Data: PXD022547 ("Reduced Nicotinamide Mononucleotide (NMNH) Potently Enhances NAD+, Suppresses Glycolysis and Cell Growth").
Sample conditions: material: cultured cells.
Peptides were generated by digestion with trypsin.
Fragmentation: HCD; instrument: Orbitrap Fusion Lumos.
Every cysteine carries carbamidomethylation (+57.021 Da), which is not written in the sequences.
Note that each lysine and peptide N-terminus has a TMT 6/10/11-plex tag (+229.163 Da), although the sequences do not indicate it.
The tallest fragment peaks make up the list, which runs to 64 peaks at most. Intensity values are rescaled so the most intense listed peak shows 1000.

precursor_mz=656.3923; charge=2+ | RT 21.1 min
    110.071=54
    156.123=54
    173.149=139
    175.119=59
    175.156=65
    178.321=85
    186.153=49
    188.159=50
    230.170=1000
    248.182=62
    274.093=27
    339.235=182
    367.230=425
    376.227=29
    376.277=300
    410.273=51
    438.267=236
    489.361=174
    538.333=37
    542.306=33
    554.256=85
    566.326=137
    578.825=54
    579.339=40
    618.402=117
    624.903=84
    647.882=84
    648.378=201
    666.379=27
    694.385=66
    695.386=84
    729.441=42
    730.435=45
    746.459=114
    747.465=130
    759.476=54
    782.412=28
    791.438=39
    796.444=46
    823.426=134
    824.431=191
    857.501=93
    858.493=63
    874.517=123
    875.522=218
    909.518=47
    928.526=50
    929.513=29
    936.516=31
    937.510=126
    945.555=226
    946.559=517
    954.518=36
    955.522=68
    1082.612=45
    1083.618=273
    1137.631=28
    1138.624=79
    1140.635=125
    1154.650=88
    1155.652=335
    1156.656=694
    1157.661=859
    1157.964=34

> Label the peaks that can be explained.
* 376.277 = y1 +K
* 489.361 = y2 +L
* 618.402 = y3 +E
* 746.459 = y4 +Q
* 874.517 = y5 +Q
* 945.555 = y6 +A
* 367.230 = b1 +H
* 438.267 = b2 +A
* 566.326 = b3 +Q
* 694.385 = b4 +Q
* 823.426 = b5 +E
* 936.516 = b6 +L
* 729.441 = y4-NH3
* 857.501 = y5-NH3
* 928.526 = y6-NH3
* 339.235 = a1
* 410.273 = a2
* 538.333 = a3
* 647.882 = precursor-NH3^2+
* 110.071 = imm. H
* 230.170 = whole tag

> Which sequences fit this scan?
HAQQELK 99%